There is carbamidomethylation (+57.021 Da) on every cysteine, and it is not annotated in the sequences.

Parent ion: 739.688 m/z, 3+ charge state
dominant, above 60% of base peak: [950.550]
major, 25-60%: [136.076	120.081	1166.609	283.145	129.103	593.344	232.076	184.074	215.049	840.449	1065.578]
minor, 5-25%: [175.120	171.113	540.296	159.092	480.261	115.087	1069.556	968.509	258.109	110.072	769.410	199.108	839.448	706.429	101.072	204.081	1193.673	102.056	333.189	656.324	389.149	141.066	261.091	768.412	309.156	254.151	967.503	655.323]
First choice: ACEGAMEQFKDPFILFGTR 99%
Modified residues: only the fixed ones | Matched intensity: 42% | Bond coverage: 9 of 18 | Protein: Filamentation protein (NCU16652, U9W303) | Protein positions: 620-638 | Species: Neurospora crassa | Residues whose order the peaks leave open: A1-C2, E3-F9, P12-F13, G17-T18
What each peak is: 101.072 is imm. Q | 102.056 is imm. E | 120.081 is imm. F | 175.120 is y(1) | 204.081 is a(2) | 232.076 is b(2) | 258.109 is int(EGA) | 333.189 is y(3) | 389.149 is int(MEQ) | 480.261 is y(4) | 593.344 is y(5) | 706.429 is y(6) | 950.550 is y(8) | 1065.578 is y(9) | 1193.673 is y(10)

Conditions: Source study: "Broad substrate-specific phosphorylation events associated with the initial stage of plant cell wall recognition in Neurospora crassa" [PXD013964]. Sample origin: Neurospora crassa. Sample details: strain: FGSC 2489; genotype: wild type; medium: Vogel's salts, pre-grown on 2% sucrose; treatment: D-xylose; dose: 2 mM; time: 2 minute. The peptides come from proteins digested with trypsin. The instrument used was Q Exactive.